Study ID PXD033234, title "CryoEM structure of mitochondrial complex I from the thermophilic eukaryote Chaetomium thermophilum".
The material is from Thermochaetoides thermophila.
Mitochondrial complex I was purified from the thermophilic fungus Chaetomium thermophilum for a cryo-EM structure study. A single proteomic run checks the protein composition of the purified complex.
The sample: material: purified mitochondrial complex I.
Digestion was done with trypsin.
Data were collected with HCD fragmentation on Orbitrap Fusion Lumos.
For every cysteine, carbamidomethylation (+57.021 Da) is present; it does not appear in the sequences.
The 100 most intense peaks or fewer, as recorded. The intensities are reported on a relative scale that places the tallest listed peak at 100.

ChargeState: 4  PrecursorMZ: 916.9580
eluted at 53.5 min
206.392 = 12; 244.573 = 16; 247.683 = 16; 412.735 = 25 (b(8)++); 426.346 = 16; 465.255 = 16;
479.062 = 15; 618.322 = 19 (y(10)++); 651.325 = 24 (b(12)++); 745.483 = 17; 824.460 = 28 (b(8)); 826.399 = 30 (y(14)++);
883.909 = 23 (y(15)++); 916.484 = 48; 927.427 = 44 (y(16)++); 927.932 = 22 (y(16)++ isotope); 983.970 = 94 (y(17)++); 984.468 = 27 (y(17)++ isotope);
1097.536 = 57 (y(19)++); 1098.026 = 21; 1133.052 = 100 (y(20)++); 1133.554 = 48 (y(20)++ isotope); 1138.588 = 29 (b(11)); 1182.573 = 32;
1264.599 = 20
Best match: ALRDPSLAADQYVANILSDATEDEIRDYEAALR (prob. 90%)
Modifications: none
Monoisotopic mass: 3663.8016 Da
Intensity explained: 71%
Bonds covered: 10 of 32
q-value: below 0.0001
Source protein: Exocyst complex component EXO84 (CTHT_0034630, G0S6E5)
Protein positions: 133-165
Protein's organism: Chaetomium thermophilum
Stretches of unproven order: A1-A8, A9-Q11, N15-I16, A20-D23, E24-R33